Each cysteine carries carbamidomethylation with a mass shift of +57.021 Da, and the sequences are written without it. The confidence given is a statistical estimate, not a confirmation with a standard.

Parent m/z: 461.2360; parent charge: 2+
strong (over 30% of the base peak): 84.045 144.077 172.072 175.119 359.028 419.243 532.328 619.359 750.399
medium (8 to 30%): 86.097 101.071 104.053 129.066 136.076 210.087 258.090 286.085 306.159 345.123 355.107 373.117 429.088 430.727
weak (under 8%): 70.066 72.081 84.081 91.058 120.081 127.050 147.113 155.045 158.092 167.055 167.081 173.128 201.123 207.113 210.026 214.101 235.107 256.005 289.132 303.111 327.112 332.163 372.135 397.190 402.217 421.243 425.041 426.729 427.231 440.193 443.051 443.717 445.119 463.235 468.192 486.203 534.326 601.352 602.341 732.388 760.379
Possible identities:
1. [Carbamyl]-QMSLLMR, probability 80%
Assignments: 175.119 -> y1+ +R, 306.159 -> y2+ +M, 419.243 -> y3+ +L, 532.328 -> y4+ +L, 619.359 -> y5+ +S, 750.399 -> y6+ +M, 172.072 -> b1+ +[Carbamyl]-Q, 303.111 -> b2+ +M, 158.092 -> y1-NH3+, 289.132 -> y2-NH3+, 402.217 -> y3-NH3+, 601.352 -> y5-H2O+, 732.388 -> y6-H2O+, 286.085 -> b2-NH3+, 372.135 -> b3-H2O+, 373.117 -> b3-NH3+, 486.203 -> b4-NH3+, 144.077 -> a1+, 173.128 -> internal SL-CO, 201.123 -> internal SL, 332.163 -> internal MSL, 84.045 -> imm. Q-NH3, 86.097 -> imm. L/I, 101.071 -> imm. Q, 104.053 -> imm. M

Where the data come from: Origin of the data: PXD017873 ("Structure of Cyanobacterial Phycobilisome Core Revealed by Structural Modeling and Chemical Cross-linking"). Source species: Synechocystis sp. PCC 6803 substr. GT-S. The sample: treatment: BS3 chemical cross-linking. Protein digestion was performed with trypsin. What were the spectra measured on? Q Exactive HF.